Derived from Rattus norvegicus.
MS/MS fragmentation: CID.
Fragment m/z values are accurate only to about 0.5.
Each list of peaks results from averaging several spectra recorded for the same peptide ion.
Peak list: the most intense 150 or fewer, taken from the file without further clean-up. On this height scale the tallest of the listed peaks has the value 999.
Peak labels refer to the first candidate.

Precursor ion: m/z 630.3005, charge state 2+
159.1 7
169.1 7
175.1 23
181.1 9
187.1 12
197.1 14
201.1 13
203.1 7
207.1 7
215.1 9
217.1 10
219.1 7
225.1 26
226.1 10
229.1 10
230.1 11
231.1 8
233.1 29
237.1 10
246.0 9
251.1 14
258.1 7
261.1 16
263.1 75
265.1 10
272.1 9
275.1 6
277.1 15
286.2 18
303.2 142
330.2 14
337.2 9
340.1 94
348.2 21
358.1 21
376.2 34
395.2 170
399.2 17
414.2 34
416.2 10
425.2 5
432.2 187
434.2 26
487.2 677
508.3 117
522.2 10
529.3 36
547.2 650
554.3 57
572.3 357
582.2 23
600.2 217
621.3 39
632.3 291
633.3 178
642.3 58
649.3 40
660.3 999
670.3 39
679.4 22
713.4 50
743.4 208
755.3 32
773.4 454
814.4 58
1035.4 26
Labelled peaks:
y1	175.1
b2	225.1
y2	303.2
b3	340.1
y3-18	414.2
y3	432.2
b4	487.2
y4-18	529.3
y4	547.2
a5	572.3
b5-18	582.2
b5	600.2
p-18(2+)	621.3
y5-18	642.3
y5	660.3
b6	713.4
y6-18	755.3
y6	773.4
y8	1035.4
Candidates, best first:
1) Q[-17.0265]LDM[+15.9949]ILDEQR | 0.99
Modified residues: cyclisation to pyroglutamate on Q1 and oxidation on M4
Matched intensity: 71%
Bond coverage: 8 of 9
Order taken from the database: Q1-L2